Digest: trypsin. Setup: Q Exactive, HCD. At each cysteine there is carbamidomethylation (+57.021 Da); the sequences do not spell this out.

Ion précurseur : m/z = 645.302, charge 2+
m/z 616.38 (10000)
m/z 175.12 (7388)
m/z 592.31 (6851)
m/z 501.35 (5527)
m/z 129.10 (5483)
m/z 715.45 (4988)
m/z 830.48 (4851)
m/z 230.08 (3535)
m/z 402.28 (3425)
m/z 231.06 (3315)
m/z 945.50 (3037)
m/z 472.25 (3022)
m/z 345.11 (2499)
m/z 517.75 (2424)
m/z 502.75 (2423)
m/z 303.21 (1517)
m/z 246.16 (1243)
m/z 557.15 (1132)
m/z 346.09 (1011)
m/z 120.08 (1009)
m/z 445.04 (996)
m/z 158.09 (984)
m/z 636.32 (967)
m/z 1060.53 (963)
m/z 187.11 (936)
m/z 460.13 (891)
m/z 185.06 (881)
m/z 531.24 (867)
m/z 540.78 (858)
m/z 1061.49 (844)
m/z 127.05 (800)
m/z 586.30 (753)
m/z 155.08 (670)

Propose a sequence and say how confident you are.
{"GGDDDDVDVVKR": "99%"}

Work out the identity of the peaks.
m/z 175.12: y1 +R
m/z 303.21: y2 +K
m/z 402.28: y3 +V
m/z 501.35: y4 +V
m/z 616.38: y5 +D
m/z 715.45: y6 +V
m/z 830.48: y7 +D
m/z 945.50: y8 +D
m/z 1060.53: y9 +D
m/z 230.08: b3 +GGD
m/z 345.11: b4 +D
m/z 460.13: b5 +D
m/z 158.09: y1-NH3
m/z 557.15: b6-H2O
m/z 231.06: int(DD)
m/z 346.09: int(DDD)

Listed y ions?
y1, y2, y3, y4, y5, y6, y7, y8 and y9.

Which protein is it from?
Pre-mRNA-splicing factor (At3g49601, B3H6J5), residues 201 to 212 (other genes whose proteins hold it: 1).